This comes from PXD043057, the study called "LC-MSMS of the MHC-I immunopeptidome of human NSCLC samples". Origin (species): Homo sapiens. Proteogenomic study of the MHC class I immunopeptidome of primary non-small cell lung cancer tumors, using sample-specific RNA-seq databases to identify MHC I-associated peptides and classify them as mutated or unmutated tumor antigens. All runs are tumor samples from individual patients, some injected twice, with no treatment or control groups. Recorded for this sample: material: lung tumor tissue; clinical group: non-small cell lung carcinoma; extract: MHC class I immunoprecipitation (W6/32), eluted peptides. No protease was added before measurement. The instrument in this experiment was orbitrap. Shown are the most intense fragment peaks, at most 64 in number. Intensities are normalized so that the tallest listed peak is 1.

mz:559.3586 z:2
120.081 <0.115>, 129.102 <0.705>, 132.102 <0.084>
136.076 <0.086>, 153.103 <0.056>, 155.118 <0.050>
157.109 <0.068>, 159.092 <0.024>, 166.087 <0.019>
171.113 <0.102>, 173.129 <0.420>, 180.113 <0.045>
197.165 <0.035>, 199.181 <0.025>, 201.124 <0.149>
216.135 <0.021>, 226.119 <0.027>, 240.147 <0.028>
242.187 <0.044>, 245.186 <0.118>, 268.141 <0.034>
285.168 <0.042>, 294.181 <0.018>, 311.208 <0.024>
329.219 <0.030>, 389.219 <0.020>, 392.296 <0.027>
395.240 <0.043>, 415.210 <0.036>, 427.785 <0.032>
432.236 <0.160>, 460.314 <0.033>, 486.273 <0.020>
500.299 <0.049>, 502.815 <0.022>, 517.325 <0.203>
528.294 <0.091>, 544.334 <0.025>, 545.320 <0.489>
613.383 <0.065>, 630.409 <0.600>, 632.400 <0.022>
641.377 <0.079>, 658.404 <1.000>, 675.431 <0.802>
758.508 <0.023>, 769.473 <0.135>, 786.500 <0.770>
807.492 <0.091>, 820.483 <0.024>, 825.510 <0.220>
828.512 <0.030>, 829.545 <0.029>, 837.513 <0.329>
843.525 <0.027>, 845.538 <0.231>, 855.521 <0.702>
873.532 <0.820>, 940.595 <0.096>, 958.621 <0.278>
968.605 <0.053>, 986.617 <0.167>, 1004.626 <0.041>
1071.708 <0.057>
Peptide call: RQFLLKSLI
P(correct): 99%
Other contenders: n/a
Share of listed intensity explained: 68% | Bonds covered: 7 of 8 | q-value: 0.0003 | Protein: Protein prenyltransferase alpha subunit repeat-containing protein 1 (PTAR1, Q7Z6K3) | Species: Homo sapiens
Annotated peaks:
* 120.08 = imm F
* 132.10 = y1
* 173.13 = int(SL-CO)
* 201.12 = int(SL)
* 216.14 = int(KS)
* 242.19 = int(LK)
* 245.19 = y2
* 268.14 = b2-NH3
* 285.17 = b2
* 311.21 = int(LKS-H2O)
* 329.22 = int(LKS)
* 389.22 = int(QFL)
* 415.21 = b3-NH3
* 432.24 = b3
* 460.31 = y4
* 517.33 = a4
* 528.29 = b4-NH3
* 545.32 = b4
* 630.41 = a5
* 641.38 = b5-NH3
* 658.40 = b5
* 758.51 = a6
* 769.47 = b6-NH3
* 786.50 = b6
* 845.54 = a7
* 855.52 = b7-H2O
* 873.53 = b7
* 958.62 = a8
* 968.61 = b8-H2O
* 986.62 = b8